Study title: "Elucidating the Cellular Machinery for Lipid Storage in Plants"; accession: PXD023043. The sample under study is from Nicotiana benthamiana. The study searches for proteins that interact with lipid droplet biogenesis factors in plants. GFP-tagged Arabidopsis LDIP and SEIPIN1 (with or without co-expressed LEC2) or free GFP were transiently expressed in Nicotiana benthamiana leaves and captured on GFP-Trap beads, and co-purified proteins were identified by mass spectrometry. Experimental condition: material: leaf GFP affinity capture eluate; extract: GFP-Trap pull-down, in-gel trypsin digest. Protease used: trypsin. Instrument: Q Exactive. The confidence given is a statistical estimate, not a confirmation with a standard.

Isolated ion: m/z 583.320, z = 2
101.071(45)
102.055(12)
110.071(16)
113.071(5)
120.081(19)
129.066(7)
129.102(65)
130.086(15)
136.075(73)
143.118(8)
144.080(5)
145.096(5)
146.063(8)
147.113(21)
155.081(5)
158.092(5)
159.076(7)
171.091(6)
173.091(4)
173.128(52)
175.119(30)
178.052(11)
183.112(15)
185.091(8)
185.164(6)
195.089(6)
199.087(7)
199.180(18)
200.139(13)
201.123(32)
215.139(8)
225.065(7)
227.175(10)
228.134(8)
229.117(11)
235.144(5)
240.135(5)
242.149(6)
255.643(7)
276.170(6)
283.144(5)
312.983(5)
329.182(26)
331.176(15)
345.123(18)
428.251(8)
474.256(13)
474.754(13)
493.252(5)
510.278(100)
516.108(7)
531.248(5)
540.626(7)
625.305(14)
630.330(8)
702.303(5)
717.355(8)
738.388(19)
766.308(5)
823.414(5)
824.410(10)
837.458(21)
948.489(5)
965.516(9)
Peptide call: SLQVIDPHTR - high
Calculated monoisotopic mass: 1164.6251 Da
Share of listed intensity explained: 50%
Cleavages seen: 7 of 9
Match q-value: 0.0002
Order taken from the database: S1-L2, P7-H8
Interpreted peaks:
* 101.071 = imm Q
* 110.071 = imm H
* 158.092 = y1-NH3
* 173.128 = a2
* 175.119 = y1
* 183.112 = b2-H2O
* 200.139 = internal QV-CO
* 201.123 = b2
* 228.134 = internal QV
* 229.117 = internal ID
* 242.149 = internal LQ
* 276.170 = y2
* 329.182 = b3
* 428.251 = b4
* 474.256 = y8-H2O++
* 474.754 = y8-H2O++ isotope
* 493.252 = y4-NH3
* 510.278 = y4
* 625.305 = y5
* 738.388 = y6
* 837.458 = y7
* 948.489 = y8-NH3
* 965.516 = y8